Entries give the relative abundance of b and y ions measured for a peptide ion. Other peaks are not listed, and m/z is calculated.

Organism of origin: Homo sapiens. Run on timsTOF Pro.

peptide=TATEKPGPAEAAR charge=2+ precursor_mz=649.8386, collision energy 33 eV
- mz = 274.140; intensity = 117; id = b(3)
- mz = 317.193; intensity = 73; id = y(3)
- mz = 403.182; intensity = 134; id = b(4)
- mz = 531.277; intensity = 68; id = b(5)
- mz = 614.326; intensity = 166; id = y(6)
- mz = 628.330; intensity = 134; id = b(6)
- mz = 671.347; intensity = 213; id = y(7)
- mz = 685.352; intensity = 35; id = b(7)
- mz = 768.400; intensity = 999; id = y(8)
- mz = 853.441; intensity = 80; id = b(9)
- mz = 896.495; intensity = 126; id = y(9)
- mz = 982.484; intensity = 60; id = b(10)
- mz = 1025.537; intensity = 31; id = y(10)
- mz = 1126.585; intensity = 66; id = y(11)

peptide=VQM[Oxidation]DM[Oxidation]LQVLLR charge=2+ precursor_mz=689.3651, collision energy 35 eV
- mz = 228.134; intensity = 999; id = b(2)
- mz = 288.203; intensity = 458; id = y(2)
- mz = 375.170; intensity = 247; id = b(3)
- mz = 401.287; intensity = 348; id = y(3)
- mz = 490.197; intensity = 623; id = b(4)
- mz = 500.355; intensity = 449; id = y(4)
- mz = 628.414; intensity = 220; id = y(5)
- mz = 637.232; intensity = 522; id = b(5)
- mz = 741.498; intensity = 623; id = y(6)
- mz = 888.534; intensity = 412; id = y(7)
- mz = 977.443; intensity = 110; id = b(8)
- mz = 1003.560; intensity = 330; id = y(8)
- mz = 1150.596; intensity = 192; id = y(9)

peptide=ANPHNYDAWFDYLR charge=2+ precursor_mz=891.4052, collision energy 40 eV
- mz = 283.140; intensity = 455; id = b(3)
- mz = 420.199; intensity = 489; id = b(4)
- mz = 451.266; intensity = 999; id = y(3)
- mz = 534.242; intensity = 317; id = b(5)
- mz = 566.293; intensity = 289; id = y(4)
- mz = 697.305; intensity = 379; id = b(6)
- mz = 713.362; intensity = 207; id = y(5)
- mz = 812.332; intensity = 344; id = b(7)
- mz = 883.369; intensity = 317; id = b(8)
- mz = 899.441; intensity = 469; id = y(6)
- mz = 970.478; intensity = 158; id = y(7)
- mz = 1085.505; intensity = 358; id = y(8)
- mz = 1248.568; intensity = 103; id = y(9)
- mz = 1331.544; intensity = 69; id = b(11)
- mz = 1362.611; intensity = 76; id = y(10)
- mz = 1499.670; intensity = 76; id = y(11)

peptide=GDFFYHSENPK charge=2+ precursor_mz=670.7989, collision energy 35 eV
- mz = 244.166; intensity = 500; id = y(2)
- mz = 320.124; intensity = 999; id = b(3)
- mz = 358.208; intensity = 189; id = y(3)
- mz = 467.193; intensity = 204; id = b(4)
- mz = 574.283; intensity = 58; id = y(5)
- mz = 630.256; intensity = 310; id = b(5)
- mz = 711.342; intensity = 529; id = y(6)
- mz = 767.315; intensity = 199; id = b(6)
- mz = 854.347; intensity = 223; id = b(7)
- mz = 874.405; intensity = 199; id = y(7)
- mz = 983.389; intensity = 126; id = b(8)
- mz = 1021.474; intensity = 49; id = y(8)
- mz = 1097.432; intensity = 131; id = b(9)

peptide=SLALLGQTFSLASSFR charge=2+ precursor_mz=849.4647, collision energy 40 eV
- mz = 201.123; intensity = 273; id = b(2)
- mz = 272.160; intensity = 999; id = b(3)
- mz = 322.187; intensity = 117; id = y(2)
- mz = 385.245; intensity = 518; id = b(4)
- mz = 409.219; intensity = 263; id = y(3)
- mz = 496.251; intensity = 316; id = y(4)
- mz = 498.329; intensity = 311; id = b(5)
- mz = 555.350; intensity = 254; id = b(6)
- mz = 567.289; intensity = 237; id = y(5)
- mz = 680.373; intensity = 280; id = y(6)
- mz = 683.409; intensity = 84; id = b(7)
- mz = 767.405; intensity = 256; id = y(7)
- mz = 784.456; intensity = 149; id = b(8)
- mz = 914.473; intensity = 407; id = y(8)
- mz = 931.525; intensity = 168; id = b(9)
- mz = 1015.521; intensity = 331; id = y(9)
- mz = 1018.557; intensity = 113; id = b(10)
- mz = 1143.579; intensity = 204; id = y(10)
- mz = 1200.601; intensity = 439; id = y(11)
- mz = 1202.678; intensity = 24; id = b(12)
- mz = 1313.685; intensity = 151; id = y(12)
- mz = 1426.769; intensity = 26; id = y(13)
- mz = 1497.806; intensity = 24; id = y(14)

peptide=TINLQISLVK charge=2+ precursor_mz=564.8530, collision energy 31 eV
- mz = 442.266; intensity = 500; id = b(4)
- mz = 446.297; intensity = 999; id = y(4)
- mz = 559.381; intensity = 735; id = y(5)
- mz = 687.440; intensity = 646; id = y(6)
- mz = 770.441; intensity = 617; id = b(7)
- mz = 800.524; intensity = 676; id = y(7)
- mz = 914.567; intensity = 940; id = y(8)

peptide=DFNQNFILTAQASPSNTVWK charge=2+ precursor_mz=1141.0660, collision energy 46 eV
- mz = 263.103; intensity = 608; id = b(2)
- mz = 333.192; intensity = 999; id = y(2)
- mz = 377.146; intensity = 453; id = b(3)
- mz = 432.261; intensity = 509; id = y(3)
- mz = 505.204; intensity = 385; id = b(4)
- mz = 533.308; intensity = 267; id = y(4)
- mz = 619.247; intensity = 310; id = b(5)
- mz = 647.351; intensity = 335; id = y(5)
- mz = 734.383; intensity = 397; id = y(6)
- mz = 766.315; intensity = 385; id = b(6)
- mz = 831.436; intensity = 645; id = y(7)
- mz = 879.400; intensity = 323; id = b(7)
- mz = 918.468; intensity = 540; id = y(8)
- mz = 989.505; intensity = 267; id = y(9)
- mz = 992.484; intensity = 254; id = b(8)
- mz = 1093.531; intensity = 136; id = b(9)
- mz = 1117.564; intensity = 180; id = y(10)
- mz = 1164.568; intensity = 124; id = b(10)
- mz = 1188.601; intensity = 385; id = y(11)
- mz = 1289.648; intensity = 372; id = y(12)
- mz = 1292.627; intensity = 180; id = b(11)
- mz = 1363.664; intensity = 509; id = b(12)
- mz = 1402.733; intensity = 509; id = y(13)
- mz = 1450.696; intensity = 62; id = b(13)
- mz = 1515.817; intensity = 180; id = y(14)

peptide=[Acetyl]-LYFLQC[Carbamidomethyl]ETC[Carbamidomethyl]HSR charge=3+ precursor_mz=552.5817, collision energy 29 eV
- mz = 262.151; intensity = 443; id = y(2)
- mz = 319.165; intensity = 822; id = b(2)
- mz = 399.210; intensity = 814; id = y(3)
- mz = 466.234; intensity = 258; id = b(3)
- mz = 475.184; intensity = 709; id = y(7)²⁺
- mz = 539.214; intensity = 685; id = y(8)²⁺
- mz = 559.241; intensity = 435; id = y(4)
- mz = 579.318; intensity = 387; id = b(4)
- mz = 595.756; intensity = 628; id = y(9)²⁺
- mz = 660.288; intensity = 999; id = y(5)
- mz = 669.290; intensity = 411; id = y(10)²⁺
- mz = 750.822; intensity = 572; id = y(11)²⁺
- mz = 789.331; intensity = 387; id = y(6)
- mz = 949.361; intensity = 338; id = y(7)
- mz = 1077.420; intensity = 572; id = y(8)
- mz = 1190.504; intensity = 218; id = y(9)

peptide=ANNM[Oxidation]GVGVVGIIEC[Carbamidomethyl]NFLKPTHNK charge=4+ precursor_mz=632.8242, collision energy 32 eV
- mz = 261.156; intensity = 270; id = y(2)
- mz = 300.130; intensity = 176; id = b(3)
- mz = 398.215; intensity = 293; id = y(3)
- mz = 447.166; intensity = 90; id = b(4)
- mz = 492.785; intensity = 220; id = y(8)²⁺
- mz = 499.262; intensity = 290; id = y(4)
- mz = 504.187; intensity = 37; id = b(5)
- mz = 549.806; intensity = 236; id = y(9)²⁺
- mz = 596.315; intensity = 999; id = y(5)
- mz = 603.255; intensity = 216; id = b(6)
- mz = 629.822; intensity = 286; id = y(10)²⁺
- mz = 660.277; intensity = 490; id = b(7)
- mz = 694.343; intensity = 186; id = y(11)²⁺
- mz = 724.410; intensity = 316; id = y(6)
- mz = 750.885; intensity = 240; id = y(12)²⁺
- mz = 759.345; intensity = 193; id = b(8)
- mz = 807.427; intensity = 273; id = y(13)²⁺
- mz = 835.938; intensity = 643; id = y(14)²⁺
- mz = 837.494; intensity = 176; id = y(7)
- mz = 858.414; intensity = 150; id = b(9)
- mz = 885.472; intensity = 200; id = y(15)²⁺
- mz = 915.435; intensity = 37; id = b(10)
- mz = 984.562; intensity = 200; id = y(8)
- mz = 1028.519; intensity = 83; id = b(11)
- mz = 1098.605; intensity = 193; id = y(9)
- mz = 1258.636; intensity = 137; id = y(10)
- mz = 1387.679; intensity = 83; id = y(11)

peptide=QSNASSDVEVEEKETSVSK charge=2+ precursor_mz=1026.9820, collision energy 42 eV
- mz = 234.145; intensity = 274; id = y(2)
- mz = 330.141; intensity = 790; id = b(3)
- mz = 401.178; intensity = 999; id = b(4)
- mz = 420.245; intensity = 593; id = y(4)
- mz = 488.210; intensity = 724; id = b(5)
- mz = 521.293; intensity = 845; id = y(5)
- mz = 575.242; intensity = 648; id = b(6)
- mz = 650.336; intensity = 373; id = y(6)
- mz = 690.269; intensity = 758; id = b(7)
- mz = 778.430; intensity = 538; id = y(7)
- mz = 789.337; intensity = 406; id = b(8)
- mz = 907.473; intensity = 340; id = y(8)
- mz = 1017.448; intensity = 373; id = b(10)
- mz = 1036.516; intensity = 505; id = y(9)
- mz = 1135.584; intensity = 274; id = y(10)
- mz = 1264.627; intensity = 252; id = y(11)
- mz = 1363.695; intensity = 121; id = y(12)
- mz = 1633.719; intensity = 340; id = b(15)